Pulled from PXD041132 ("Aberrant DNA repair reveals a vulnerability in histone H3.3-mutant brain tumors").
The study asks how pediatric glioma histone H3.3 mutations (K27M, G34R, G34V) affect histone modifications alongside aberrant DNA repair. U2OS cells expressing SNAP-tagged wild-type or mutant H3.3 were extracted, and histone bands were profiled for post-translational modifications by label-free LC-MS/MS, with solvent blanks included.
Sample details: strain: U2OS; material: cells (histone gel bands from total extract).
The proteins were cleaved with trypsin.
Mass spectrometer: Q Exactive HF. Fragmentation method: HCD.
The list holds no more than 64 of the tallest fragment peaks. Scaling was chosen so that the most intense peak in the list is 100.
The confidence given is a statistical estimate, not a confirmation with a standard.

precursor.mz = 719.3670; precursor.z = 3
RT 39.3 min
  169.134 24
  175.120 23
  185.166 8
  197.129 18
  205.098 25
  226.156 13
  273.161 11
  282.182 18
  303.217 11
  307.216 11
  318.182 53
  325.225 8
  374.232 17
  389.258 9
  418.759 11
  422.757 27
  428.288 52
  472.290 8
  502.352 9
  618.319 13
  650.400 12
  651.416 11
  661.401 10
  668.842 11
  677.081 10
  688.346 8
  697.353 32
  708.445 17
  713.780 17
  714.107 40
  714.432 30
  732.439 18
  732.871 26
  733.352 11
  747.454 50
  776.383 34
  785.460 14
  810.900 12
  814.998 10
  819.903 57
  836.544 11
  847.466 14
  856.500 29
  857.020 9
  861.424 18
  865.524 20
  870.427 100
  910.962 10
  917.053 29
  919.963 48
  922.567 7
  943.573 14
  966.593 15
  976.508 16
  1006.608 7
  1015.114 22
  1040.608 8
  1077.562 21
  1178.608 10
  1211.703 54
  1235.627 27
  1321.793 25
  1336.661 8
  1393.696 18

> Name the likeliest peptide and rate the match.
- FGIVTSSAGTGTTEDTEAKKR: 0.99

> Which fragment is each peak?
- y17++, 870.427
- y16++, 819.903
- b3, 318.182
- y18++, 919.963
- y15++, 776.383
- y13++, 697.353
- y6-H2O, 714.432
- y11, 1235.627
- y14++, 732.871
- b2, 205.098
- y1, 175.120
- y9, 1077.562
- y13, 1393.696
- y17-H2O++, 861.424
- y6, 732.439
- y8, 976.508
- y7, 847.466
- y11++, 618.319
- y16-H2O++, 810.900
- y12++, 668.842
- y2, 303.217
- y10, 1178.608
- y18-H2O++, 910.962
- y4, 502.352
- y13-H2O++, 688.346

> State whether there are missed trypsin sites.
Cleavage was missed after K19 and K20, for a total of 2.